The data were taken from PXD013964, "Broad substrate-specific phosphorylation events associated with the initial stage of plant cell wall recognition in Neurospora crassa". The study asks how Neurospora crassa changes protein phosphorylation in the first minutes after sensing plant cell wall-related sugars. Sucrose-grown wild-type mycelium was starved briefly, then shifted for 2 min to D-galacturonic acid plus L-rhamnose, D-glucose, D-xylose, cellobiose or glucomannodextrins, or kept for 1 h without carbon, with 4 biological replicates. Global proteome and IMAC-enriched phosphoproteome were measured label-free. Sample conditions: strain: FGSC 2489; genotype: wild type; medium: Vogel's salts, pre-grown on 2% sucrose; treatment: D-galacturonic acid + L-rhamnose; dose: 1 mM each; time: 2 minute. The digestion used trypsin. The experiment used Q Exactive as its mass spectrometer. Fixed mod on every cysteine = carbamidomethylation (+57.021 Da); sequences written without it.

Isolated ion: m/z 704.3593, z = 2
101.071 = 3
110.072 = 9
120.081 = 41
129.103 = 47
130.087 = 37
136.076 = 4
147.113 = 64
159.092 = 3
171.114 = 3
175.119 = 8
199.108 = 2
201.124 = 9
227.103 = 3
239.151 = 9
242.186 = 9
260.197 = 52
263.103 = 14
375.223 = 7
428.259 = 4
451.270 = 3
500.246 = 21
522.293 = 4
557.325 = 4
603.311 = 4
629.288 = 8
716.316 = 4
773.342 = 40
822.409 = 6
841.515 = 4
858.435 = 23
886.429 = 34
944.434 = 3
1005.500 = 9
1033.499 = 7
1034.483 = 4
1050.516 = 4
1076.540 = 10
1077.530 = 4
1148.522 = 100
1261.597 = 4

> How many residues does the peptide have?
12 residues.

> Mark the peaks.
147.113	y1
260.197	y2
375.223	y3
522.293	y4
500.246	b4
629.288	b5
716.316	b6
773.342	b7
886.429	b8
1033.499	b9
1148.522	b10
1261.597	b11
129.103	y1-H2O
130.087	y1-NH3
242.186	y2-H2O
1005.500	y9-H2O
239.151	b2-NH3
858.435	a8
171.114	GI internal
263.103	FD internal
120.081	imm. F

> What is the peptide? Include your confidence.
{"VREDESGIFDIK": "firm, 99%"}

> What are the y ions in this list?
y1, y2, y3 and y4.

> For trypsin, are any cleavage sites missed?
The sequence shows 1: after R2.

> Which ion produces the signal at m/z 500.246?
Identity of m/z 500.246: b4 - the first 4 residues (VRED), charge 1+.